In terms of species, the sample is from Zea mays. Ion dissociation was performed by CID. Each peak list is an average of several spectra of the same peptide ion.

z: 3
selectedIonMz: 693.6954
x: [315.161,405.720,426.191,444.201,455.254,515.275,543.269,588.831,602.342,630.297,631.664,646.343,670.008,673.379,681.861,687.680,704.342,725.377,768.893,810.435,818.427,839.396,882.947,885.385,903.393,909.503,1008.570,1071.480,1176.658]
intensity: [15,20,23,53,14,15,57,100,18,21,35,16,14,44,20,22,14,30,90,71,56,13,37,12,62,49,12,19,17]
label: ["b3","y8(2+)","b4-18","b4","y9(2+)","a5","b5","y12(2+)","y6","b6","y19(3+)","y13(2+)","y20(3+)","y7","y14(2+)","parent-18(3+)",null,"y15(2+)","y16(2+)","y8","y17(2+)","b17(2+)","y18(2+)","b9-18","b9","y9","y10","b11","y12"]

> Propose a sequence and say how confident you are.
1) ADKEVSSADPAVVHAEALAAK, 0.99